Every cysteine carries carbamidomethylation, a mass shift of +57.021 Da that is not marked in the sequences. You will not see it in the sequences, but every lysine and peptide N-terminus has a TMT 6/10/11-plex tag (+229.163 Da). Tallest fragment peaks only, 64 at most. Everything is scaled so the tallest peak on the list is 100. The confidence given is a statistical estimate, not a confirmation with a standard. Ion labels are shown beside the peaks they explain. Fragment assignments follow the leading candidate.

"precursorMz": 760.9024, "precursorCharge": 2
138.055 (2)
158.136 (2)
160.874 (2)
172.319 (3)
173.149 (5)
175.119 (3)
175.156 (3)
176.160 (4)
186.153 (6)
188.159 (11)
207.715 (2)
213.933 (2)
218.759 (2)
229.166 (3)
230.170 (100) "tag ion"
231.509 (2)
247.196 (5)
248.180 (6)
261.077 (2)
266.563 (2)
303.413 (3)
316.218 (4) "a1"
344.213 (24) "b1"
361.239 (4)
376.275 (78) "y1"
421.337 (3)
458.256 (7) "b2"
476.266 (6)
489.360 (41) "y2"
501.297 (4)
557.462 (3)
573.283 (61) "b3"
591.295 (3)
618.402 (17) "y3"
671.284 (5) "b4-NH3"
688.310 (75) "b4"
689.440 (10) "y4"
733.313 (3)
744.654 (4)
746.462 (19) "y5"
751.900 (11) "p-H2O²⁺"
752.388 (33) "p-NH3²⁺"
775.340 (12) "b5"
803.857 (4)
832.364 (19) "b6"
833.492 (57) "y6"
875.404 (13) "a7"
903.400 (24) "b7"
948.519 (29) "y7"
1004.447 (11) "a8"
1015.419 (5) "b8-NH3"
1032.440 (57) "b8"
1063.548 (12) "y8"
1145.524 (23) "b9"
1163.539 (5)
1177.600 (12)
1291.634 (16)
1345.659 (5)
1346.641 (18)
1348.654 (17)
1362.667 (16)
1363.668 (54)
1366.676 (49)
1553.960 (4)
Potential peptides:
1. NNDDSGAEIK (99%)
PTMs: only the fixed ones
Molecular formula: C57[13C]8H107N15[15N]2O24
Error: +1.2 ppm
Intensity explained: 71%
Backbone bonds with an ion: 9 of 9
Precursor neutral mass: 1519.790 Da
Order taken from the database: none

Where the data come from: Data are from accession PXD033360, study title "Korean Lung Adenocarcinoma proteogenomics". Sample source (organism): Homo sapiens. Sample conditions: material: lung tissue; clinical group: never-smoker lung adenocarcinoma without EGFR or ALK alteration; extract: tryptic peptides, high-pH reversed-phase fraction, global proteome; fraction: 11. The peptides result from digestion with trypsin. The instrument in this experiment was Q Exactive; ions were fragmented by HCD.